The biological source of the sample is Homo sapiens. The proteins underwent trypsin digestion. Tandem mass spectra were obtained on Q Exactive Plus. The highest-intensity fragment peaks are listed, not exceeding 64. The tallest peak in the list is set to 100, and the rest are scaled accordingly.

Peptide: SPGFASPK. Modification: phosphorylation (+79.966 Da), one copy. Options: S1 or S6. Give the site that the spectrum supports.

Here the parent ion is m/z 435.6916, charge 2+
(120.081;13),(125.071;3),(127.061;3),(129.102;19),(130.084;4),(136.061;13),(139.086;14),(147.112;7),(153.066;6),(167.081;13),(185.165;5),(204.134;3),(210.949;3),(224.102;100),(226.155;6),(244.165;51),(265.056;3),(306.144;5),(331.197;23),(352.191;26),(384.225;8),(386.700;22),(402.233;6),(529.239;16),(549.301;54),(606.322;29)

The site of modification is S1; the peptide is S[+79.9663]PGFASPK. What is seen for y7²⁺ at 352.191, y5 at 549.301 and y6 at 606.322 fits S1 and does not fit S6.

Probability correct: 99%
Labelled peaks: immonium F at 120.081; y1-H2O at 129.102; y1-NH3 at 130.084; y1 at 147.112; b2-H3PO4 at 167.081; b3-H3PO4 at 224.102; y2-H2O at 226.155; y2 at 244.165; b2 at 265.056; int(FAS) at 306.144; y3 at 331.197; y7²⁺ at 352.191; y4-H2O at 384.225; precursor-H3PO4²⁺ at 386.700; y4 at 402.233; b6-H3PO4 at 529.239; y5 at 549.301; y6 at 606.322